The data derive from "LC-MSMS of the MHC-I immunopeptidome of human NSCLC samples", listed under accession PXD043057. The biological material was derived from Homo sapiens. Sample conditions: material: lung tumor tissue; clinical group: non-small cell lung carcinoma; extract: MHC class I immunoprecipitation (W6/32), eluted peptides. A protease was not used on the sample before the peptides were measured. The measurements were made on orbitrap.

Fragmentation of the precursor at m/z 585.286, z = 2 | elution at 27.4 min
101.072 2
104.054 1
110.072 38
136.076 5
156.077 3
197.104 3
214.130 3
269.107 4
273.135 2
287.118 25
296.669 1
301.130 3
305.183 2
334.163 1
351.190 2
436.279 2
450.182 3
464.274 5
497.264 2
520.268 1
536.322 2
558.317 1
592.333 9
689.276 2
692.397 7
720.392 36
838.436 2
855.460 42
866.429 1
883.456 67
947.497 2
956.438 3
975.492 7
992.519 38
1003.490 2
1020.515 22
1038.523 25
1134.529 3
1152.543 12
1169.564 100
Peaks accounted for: 287.118 [y2 +HM] | 450.182 [y3 +Y] | 956.438 [y7] | 214.130 [b2 +GR] | 351.190 [b3 +H] | 464.274 [b4 +I] | 592.333 [b5 +Q] | 296.669 [b5++] | 720.392 [b6 +Q] | 883.456 [b7 +Y] | 1020.515 [b8 +H] | 269.107 [y2-H2O] | 689.276 [y5-NH3] | 197.104 [b2-NH3] | 334.163 [b3-NH3] | 866.429 [b7-NH3] | 1003.490 [b8-NH3] | 436.279 [a4] | 692.397 [a6] | 855.460 [a7] | 992.519 [a8] | 1169.564 [p] | 273.135 [internal YH-CO] | 301.130 [internal YH] | 101.072 [immonium Q] | 104.054 [immonium M] | 110.072 [immonium H] | 136.076 [immonium Y]
Putative peptide: GRHIQQYHM (very high)
Calculated mass: 1168.5560 Da